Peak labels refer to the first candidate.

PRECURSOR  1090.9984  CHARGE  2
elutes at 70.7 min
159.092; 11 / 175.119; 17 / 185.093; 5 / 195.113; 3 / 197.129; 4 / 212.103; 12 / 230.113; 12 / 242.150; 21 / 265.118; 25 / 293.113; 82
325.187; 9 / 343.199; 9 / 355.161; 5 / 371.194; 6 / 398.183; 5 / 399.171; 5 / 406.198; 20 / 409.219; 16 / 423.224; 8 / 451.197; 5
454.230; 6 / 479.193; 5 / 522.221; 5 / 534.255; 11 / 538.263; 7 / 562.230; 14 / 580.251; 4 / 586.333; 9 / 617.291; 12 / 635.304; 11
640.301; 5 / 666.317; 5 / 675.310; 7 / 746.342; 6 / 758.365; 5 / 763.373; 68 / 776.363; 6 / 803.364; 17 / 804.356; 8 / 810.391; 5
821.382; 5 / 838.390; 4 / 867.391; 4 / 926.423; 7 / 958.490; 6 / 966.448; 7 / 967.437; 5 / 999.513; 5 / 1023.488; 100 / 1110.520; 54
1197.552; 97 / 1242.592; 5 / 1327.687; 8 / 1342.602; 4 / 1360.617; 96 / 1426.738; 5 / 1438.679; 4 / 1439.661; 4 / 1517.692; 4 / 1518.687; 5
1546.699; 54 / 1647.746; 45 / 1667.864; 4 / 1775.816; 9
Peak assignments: 175.119 is y1; 409.219 is y3; 538.263 is y4; 666.317 is y5; 763.373 is y6; 1023.488 is y8; 1110.520 is y9; 1197.552 is y10; 1360.617 is y11; 1546.699 is y12; 1647.746 is y13; 1775.816 is y14; 293.113 is b2; 406.198 is b3; 534.255 is b4; 635.304 is b5; 821.382 is b6; 746.342 is y6-NH3; 1342.602 is y11-H2O; 617.291 is b5-H2O; 803.364 is b6-H2O; 804.356 is b6-NH3; 265.118 is a2; 185.093 is SP internal; 212.103 is QT-H2O internal; 230.113 is QT internal; 242.150 is IQ internal; 325.187 is IQT-H2O internal; 343.199 is IQT internal; 355.161 is PQE internal; 371.194 is EIQ internal; 451.197 is TWY internal; 159.092 is W immonium
Call: YEIQTWYSSPYPQEYAR
Match confidence: secure, 99%
Mods: none
Chemical formula: C102H137N23O31
Calculated mass: 2179.9851 Da
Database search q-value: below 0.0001
Source protein: Histone acetyltransferase KAT6B (Kat6b, Q8BRB7)
Residues: 546-562
Protein's organism: Mus musculus
Measured neutral mass: 2179.982 Da

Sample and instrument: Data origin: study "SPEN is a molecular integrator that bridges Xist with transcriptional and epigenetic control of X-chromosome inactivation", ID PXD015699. Taxonomy: Mus musculus. Conditions of this sample: material: nuclear extract; extract: GFP-trap immunoprecipitate. Cleavage enzyme: trypsin. These are HCD spectra acquired on Q Exactive HF-X.